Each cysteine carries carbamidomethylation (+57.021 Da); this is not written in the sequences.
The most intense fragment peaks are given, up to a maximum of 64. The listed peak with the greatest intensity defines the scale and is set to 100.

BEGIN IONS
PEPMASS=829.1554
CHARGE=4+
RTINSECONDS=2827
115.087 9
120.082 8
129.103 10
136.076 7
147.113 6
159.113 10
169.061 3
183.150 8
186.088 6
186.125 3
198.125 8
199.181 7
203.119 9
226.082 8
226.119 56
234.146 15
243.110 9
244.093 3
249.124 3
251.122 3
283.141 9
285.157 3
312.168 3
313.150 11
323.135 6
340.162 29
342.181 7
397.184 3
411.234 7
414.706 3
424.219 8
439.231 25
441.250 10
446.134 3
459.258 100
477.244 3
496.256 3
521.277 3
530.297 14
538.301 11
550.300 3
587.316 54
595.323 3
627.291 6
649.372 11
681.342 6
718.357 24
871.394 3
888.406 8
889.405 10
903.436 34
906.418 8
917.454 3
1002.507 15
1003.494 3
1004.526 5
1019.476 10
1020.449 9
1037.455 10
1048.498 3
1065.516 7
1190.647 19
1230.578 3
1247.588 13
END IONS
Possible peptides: {"FMGNAQTGVMPLPQNVVGPQGGMVGQMGAPQSK": "90%"}
Monoisotopic mass: 3312.5876 Da
Backbone bonds with an ion: 11 of 32
Species: Homo sapiens
Observed mass: 3312.592 Da
Residues whose order the peaks leave open: F1-V9, P11-L12, P13-M23, G25-Q26, P30-Q31
Peak identities: y1 147.11 | y2 234.15 | y4 459.26 | y5 530.30 | y6 587.32 | y7 718.36 | y9 903.44 | y10 1002.51 | b9 906.42 | b10 1037.46 | b12 1247.59 | y1-H2O 129.10 | y4-H2O 441.25 | y6-H2O²⁺ 285.16 | y8-H2O²⁺ 414.71 | b9-H2O 888.41 | b12-NH3 1230.58 | a2 251.12 | int. NA 186.09 | int. PQ-CO 198.13 | int. PQ 226.12 | int. QN 243.11 | int. GPQ 283.14 | int. PQS 313.15 | int. PQN 340.16 | int. QNV 342.18 | int. PQNV 439.23 | int. PQNVV 538.30 | int. PLPQN 550.30 | int. PQNVVG 595.32 | int. PLPQNV 649.37 | immonium F 120.08

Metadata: The biological source of the sample is Homo sapiens. The spectra were recorded with HCD fragmentation.